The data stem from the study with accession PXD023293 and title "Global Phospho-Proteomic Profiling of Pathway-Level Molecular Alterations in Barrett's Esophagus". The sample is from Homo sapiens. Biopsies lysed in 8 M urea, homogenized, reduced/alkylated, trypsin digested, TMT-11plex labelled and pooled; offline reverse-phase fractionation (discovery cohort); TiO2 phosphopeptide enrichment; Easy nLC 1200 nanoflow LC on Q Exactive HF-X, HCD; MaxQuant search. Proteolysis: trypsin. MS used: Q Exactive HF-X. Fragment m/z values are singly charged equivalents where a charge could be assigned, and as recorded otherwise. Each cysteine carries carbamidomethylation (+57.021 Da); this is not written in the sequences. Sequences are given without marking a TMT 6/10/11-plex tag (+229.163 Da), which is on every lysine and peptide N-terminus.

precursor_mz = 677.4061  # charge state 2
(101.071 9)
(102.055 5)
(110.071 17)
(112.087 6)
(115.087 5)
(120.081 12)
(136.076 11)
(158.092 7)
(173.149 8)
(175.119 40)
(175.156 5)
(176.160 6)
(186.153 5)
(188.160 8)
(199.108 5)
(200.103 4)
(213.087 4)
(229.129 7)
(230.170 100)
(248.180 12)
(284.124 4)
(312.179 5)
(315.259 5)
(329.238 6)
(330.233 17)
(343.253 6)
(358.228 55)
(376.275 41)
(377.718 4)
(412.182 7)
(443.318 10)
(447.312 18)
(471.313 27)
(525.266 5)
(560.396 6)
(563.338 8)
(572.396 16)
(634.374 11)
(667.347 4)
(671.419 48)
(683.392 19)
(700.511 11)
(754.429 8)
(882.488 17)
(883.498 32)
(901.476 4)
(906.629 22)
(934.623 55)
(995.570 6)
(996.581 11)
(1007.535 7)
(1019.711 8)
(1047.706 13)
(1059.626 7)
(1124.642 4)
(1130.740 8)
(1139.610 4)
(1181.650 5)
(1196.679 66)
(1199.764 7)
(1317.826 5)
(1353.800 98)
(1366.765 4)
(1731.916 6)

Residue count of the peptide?
Length: 10 residues.

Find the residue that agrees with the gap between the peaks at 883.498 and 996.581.
The gap is 113.083, which matches leucine or isoleucine (L/I), residue mass 113.084.

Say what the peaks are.
230.170 = cleaved tag, 1353.800 = parent, 358.228 = b1, 671.419 = y6, 175.119 = y1, 883.498 = y8, 471.313 = b2, 683.392 = b4, 330.233 = a1, 882.488 = b6, 996.581 = y9, 443.318 = a2, 101.071 = Q immonium, 754.429 = b5, 158.092 = y1-NH3, 229.129 = y2-NH3, 412.182 = int. PDAQ, 112.087 = R-NH3 immonium, 995.570 = b7, 525.266 = int. PDAQL, 284.124 = int. PDA

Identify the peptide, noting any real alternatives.
QLPDAQLLAR
Posterior probability: 99%
Alternative assignments: none close

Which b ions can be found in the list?
b1, b2, b4, b5, b6 and b7.